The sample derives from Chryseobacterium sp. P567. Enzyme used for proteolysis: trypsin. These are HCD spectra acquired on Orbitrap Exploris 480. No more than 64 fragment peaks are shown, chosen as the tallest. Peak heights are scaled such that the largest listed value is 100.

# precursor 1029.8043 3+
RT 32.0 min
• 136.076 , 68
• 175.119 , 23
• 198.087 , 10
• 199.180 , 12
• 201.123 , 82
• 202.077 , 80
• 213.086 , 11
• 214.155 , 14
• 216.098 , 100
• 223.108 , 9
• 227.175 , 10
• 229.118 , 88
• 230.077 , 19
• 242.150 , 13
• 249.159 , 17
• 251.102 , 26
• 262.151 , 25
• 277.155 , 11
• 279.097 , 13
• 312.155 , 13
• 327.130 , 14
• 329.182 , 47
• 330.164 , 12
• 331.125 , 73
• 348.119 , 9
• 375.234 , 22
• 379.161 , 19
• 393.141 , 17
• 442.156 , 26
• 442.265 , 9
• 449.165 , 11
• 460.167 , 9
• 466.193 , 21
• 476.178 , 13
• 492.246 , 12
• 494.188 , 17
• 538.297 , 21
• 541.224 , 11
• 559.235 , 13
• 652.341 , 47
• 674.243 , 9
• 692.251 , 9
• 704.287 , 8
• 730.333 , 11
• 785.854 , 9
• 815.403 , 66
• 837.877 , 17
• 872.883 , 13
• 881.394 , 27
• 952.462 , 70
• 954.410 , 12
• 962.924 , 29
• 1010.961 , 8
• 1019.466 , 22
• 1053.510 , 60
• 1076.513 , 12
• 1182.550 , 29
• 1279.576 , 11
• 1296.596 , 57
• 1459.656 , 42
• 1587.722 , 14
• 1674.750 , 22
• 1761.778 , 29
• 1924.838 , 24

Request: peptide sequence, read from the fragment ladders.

Precursor: m/z 1029.8043; charge: 3+; neutral mass: 3086.391 Da.

For the y series, read from the C-terminus and start from water plus a proton (19.018):
y1 175.119: +156.101 = R
y2 262.151: +87.032 = S
y3 375.234: +113.083 = L/I
y4 538.297: +163.063 = Y
y5 652.341: +114.044 = N
y6 815.403: +163.062 = Y
y7 952.462: +137.059 = H
y8 1053.510: +101.048 = T
y9 1182.550: +129.040 = E
y10 1296.596: +114.046 = N
y11 1459.656: +163.060 = Y
y12 1587.722: +128.066 = Q
y13 1674.750: +87.028 = S
y14 1761.778: +87.028 = S
y15 1924.838: +163.060 = Y
From the last y ion to the intact peptide (MH+): 1162.56 = a stretch that the mass alone does not identify

b-ion ladder, read starting at the N-terminus, from a single proton (1.007):
b2 229.118: +228.111 = a mass that would fit D + L/I, or E + V, or M + P
b3 330.164: +101.046 = T
b5 559.235: +229.071 = a mass that would fit D + N

Between the cleavages of b 559.235 and y 1924.838, by the precursor mass: 604.33 = a stretch that the mass alone does not identify

What the steps support is [228.111 Da]T[229.071 Da][604.33 Da]YSSQYNETHYNYLSR; they leave the rest open. Read L as L or I.

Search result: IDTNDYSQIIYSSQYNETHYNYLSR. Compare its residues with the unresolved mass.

ID weighs 228.111, for the gap of 228.111.
ND weighs 229.070, for the gap of 229.071.
YSQII weighs 604.322, for the gap of 604.33.
Its calculated mass is 3086.389 Da, and the precursor gives 3086.391.

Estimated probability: 99%
Identified fragments: 136.076 [Imm-Y]; 175.119 [y1]; 198.087 [int(TN-H2O)]; 199.180 [int(II-CO)]; 201.123 [a2]; 214.155 [int(QI-CO)]; 216.098 [int(TN)]; 223.108 [int(YS-CO)]; 227.175 [int(II)]; 229.118 [b2]; 230.077 [int(ND)]; 242.150 [int(QI)]; 249.159 [int(IY-CO)]; 251.102 [int(YS)]; 262.151 [y2]; 277.155 [int(IY)]; 279.097 [int(DY)]; 312.155 [b3-H2O]; 329.182 [int(SQI)]; 330.164 [b3]; 331.125 [int(DTN)]; 375.234 [y3]; 379.161 [int(YSQ)]; 393.141 [int(NDY)]; 442.265 [int(SQII)]; 466.193 [int(YSSQ)]; 492.246 [int(YSQI)]; 494.188 [int(TNDY)]; 538.297 [y4]; 541.224 [b5-H2O]; 559.235 [b5]; 652.341 [y5]; 704.287 [b6-H2O]; 730.333 [y11++]; 785.854 [y12-NH3++]; 815.403 [y6]; 837.877 [y13++]; 872.883 [y14-NH3++]; 881.394 [y14++]; 952.462 [y7]; 954.410 [y15-NH3++]; 962.924 [y15++]; 1010.961 [y16-NH3++]; 1019.466 [y16++]; 1053.510 [y8]; 1182.550 [y9]; 1279.576 [y10-NH3]; 1296.596 [y10]; 1459.656 [y11]; 1587.722 [y12]; 1674.750 [y13]; 1761.778 [y14]; 1924.838 [y15]